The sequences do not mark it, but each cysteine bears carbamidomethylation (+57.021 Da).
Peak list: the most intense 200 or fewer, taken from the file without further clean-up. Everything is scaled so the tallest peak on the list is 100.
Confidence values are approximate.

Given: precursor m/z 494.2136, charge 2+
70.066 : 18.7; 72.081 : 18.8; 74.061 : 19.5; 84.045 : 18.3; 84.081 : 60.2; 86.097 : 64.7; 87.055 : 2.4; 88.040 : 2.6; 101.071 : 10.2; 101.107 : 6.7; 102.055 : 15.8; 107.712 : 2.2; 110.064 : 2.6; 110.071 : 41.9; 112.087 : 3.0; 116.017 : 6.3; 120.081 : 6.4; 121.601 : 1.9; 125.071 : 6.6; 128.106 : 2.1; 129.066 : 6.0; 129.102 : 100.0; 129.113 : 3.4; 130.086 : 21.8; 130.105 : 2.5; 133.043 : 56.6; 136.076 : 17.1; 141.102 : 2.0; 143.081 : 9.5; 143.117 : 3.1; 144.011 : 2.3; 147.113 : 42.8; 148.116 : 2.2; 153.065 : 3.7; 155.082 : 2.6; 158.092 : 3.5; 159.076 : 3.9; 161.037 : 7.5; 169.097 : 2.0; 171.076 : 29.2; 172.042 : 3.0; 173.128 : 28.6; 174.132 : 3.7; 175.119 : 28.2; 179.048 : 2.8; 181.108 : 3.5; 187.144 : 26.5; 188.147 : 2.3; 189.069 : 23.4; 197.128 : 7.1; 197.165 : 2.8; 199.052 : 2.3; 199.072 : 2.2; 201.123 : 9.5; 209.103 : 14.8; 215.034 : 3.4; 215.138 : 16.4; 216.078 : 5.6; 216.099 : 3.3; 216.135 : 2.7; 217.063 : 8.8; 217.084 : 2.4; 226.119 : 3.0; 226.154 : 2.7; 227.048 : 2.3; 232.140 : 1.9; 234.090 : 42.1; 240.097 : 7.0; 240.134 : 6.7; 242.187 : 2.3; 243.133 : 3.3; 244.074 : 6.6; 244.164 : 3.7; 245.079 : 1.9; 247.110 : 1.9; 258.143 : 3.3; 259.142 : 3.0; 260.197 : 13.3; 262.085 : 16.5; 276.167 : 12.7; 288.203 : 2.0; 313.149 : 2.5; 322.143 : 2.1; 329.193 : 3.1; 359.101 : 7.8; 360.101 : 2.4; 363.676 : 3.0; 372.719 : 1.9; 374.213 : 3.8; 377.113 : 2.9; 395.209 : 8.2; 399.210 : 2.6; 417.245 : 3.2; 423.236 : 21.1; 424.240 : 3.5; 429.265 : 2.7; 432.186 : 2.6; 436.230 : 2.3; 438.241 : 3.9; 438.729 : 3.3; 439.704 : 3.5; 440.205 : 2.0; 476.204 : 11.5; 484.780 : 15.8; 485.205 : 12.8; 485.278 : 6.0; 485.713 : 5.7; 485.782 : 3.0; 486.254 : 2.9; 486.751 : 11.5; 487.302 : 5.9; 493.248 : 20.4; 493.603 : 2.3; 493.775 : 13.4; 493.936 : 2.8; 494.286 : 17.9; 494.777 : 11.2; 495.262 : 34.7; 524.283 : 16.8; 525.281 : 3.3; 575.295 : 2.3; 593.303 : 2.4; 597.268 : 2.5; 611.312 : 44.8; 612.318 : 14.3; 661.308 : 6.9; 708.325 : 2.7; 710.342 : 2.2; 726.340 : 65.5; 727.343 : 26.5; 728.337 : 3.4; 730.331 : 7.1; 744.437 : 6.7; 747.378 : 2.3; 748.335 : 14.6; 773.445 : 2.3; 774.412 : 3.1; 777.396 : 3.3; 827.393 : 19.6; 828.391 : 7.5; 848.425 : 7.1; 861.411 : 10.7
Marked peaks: y1 175.12; y2 276.17; y3 423.24; y4 524.28; y5 611.31; y6 726.34; y6++ 363.68; y7 827.39; b2 262.09; b3 377.11; y1-NH3 158.09; y2-NH3 259.14; y5-H2O 593.30; y6-H2O 708.33; b2-H2O 244.07; b3-H2O 359.10; a1 133.04; a2 234.09; parent-H2O++ 485.21; immonium T 74.06; immonium D 88.04; immonium R-NH3 112.09; immonium F 120.08; immonium R 129.11; b2-H2O isotope 245.08; b3-H2O isotope 360.10; y3 isotope 424.24; y5 isotope 612.32; y6 isotope 727.34; y7 isotope 828.39
Possible peptides: {"CTDSTFTR": "99%"}
Chemical formula: C39H62N12O16S; Precursor mass error: -0.1 ppm; Cleavages seen: 7 of 7; Observed mass: 986.413 Da

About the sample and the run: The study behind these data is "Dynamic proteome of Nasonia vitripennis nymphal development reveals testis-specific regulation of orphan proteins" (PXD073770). The material is from Nasonia vitripennis. Proteins were proteolysed with trypsin. Analysis was carried out on Q Exactive HF.